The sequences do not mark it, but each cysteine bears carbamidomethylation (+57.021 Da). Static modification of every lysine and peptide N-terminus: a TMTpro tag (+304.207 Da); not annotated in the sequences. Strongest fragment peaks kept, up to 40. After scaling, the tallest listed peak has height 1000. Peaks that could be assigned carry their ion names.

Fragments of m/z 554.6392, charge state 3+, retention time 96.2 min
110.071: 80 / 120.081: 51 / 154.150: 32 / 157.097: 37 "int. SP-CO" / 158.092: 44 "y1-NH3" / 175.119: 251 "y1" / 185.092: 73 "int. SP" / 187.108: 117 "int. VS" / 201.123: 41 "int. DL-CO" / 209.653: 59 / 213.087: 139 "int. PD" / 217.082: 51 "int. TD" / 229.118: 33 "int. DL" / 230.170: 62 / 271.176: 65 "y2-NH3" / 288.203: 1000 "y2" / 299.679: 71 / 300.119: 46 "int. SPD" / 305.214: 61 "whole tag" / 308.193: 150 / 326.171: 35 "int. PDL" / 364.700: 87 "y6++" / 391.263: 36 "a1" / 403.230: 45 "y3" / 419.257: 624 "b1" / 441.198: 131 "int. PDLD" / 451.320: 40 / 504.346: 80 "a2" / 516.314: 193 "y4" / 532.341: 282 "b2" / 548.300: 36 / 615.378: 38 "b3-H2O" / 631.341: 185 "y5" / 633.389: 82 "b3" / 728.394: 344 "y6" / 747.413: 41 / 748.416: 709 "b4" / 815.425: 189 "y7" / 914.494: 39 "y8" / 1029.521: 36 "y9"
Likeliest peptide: NLTDVSPDLDIR
Posterior probability: 0.99
Modified residues: only the fixed ones; Molecular formula: C65[13C]7H121N17[15N]2O25; Calculated monoisotopic mass: 1660.8957 Da; Error: +0.1 ppm; Matched intensity: 89%; Bond coverage: 11 of 11; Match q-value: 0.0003; Source protein: Nesprin-2 (SYNE2, Q8WXH0); Location: 836-847; Measured neutral mass: 1660.896 Da

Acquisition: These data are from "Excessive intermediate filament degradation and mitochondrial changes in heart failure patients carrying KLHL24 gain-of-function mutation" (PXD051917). The sample originates from Homo sapiens. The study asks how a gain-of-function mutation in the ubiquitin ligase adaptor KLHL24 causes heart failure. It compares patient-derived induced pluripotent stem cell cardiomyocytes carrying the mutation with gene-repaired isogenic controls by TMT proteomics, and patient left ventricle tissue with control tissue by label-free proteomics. Digested with trypsin. Recorded with HCD fragmentation (instrument: Orbitrap Exploris 480).